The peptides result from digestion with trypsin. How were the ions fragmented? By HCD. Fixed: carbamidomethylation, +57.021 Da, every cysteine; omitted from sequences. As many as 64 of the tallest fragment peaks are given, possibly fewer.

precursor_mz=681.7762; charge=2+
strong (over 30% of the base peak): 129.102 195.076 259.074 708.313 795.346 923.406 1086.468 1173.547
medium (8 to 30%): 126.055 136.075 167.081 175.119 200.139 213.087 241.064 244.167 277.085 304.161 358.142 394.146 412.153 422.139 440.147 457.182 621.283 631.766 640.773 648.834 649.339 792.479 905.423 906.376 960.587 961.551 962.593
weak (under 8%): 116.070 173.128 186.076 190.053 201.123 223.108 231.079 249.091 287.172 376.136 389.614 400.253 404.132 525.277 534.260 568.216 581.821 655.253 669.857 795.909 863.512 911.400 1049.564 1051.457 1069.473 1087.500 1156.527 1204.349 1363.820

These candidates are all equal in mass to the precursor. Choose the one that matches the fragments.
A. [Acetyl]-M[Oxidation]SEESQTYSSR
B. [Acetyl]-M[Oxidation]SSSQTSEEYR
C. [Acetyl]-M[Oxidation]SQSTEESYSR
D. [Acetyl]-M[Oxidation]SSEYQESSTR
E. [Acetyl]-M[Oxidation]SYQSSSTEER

Choice E ([Acetyl]-M[Oxidation]SYQSSSTEER).

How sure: firm
Peaks accounted for:
  175.12 y1
  304.16 y2
  621.28 y5
  708.31 y6
  795.35 y7
  923.41 y8
  1086.47 y9
  190.05 b1
  277.09 b2
  440.15 b3
  906.38 y8-NH3
  213.09 b2-CH4SO
  259.07 b2-H2O
  422.14 b3-H2O
  249.09 a2
  412.15 a3
  136.08 immonium Y